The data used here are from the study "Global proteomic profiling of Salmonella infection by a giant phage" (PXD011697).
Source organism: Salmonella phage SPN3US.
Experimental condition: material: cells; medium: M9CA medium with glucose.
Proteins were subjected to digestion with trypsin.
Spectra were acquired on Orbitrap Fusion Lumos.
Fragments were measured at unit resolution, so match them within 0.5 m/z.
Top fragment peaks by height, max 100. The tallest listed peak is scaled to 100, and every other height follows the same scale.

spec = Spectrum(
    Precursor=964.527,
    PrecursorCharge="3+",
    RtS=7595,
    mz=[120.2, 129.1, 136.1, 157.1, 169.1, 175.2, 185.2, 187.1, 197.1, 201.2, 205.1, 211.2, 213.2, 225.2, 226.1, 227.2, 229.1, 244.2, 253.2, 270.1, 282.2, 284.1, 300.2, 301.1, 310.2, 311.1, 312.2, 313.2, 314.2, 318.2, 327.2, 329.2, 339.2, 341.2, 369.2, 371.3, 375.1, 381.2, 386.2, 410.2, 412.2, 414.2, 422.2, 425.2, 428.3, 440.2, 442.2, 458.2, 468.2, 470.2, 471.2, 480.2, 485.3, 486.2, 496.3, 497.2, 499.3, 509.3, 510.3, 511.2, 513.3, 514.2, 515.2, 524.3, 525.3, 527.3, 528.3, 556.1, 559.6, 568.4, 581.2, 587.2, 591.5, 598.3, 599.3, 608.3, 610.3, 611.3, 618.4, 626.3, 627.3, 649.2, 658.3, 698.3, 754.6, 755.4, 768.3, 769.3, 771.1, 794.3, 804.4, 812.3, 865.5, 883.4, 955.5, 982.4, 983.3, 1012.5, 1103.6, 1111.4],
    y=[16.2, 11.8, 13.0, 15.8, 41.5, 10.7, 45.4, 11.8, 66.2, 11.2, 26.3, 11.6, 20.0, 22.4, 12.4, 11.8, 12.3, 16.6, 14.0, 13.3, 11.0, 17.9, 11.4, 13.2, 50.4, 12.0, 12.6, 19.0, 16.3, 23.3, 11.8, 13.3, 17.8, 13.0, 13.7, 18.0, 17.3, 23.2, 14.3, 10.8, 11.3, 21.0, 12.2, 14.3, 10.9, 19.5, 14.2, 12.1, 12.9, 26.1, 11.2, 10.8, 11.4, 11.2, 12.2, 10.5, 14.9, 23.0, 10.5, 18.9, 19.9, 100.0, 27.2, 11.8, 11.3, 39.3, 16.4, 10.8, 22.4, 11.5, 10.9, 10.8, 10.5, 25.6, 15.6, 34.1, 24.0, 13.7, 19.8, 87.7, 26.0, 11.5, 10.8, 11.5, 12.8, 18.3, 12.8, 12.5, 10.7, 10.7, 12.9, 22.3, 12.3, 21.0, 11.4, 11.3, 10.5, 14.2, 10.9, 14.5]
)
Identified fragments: 205.1 (y2), 318.2 (y3), 514.2 (y5), 627.3 (y6), 213.2 (b2), 371.3 (b4), 470.2 (b5), 527.3 (b6), 626.3 (b7), 804.4 (b17++), 496.3 (y5-H2O), 509.3 (b6-H2O), 608.3 (b7-H2O), 185.2 (a2), 499.3 (a6), 471.2 (b5 iso1), 510.3 (b6-H2O iso1), 515.2 (y5 iso1), 528.3 (b6 iso1)
Interpretation: IVTGVGVPQITAVSDAVEALEGTGIPVIAD
Certainty: 0.90
Formula: C128H215N31O44
Bonds covered: 10 of 29
Order not fixed by the main ion series: I1-V2, T3-G4, P8-V17, E18-G24, P26-V27, A29-D30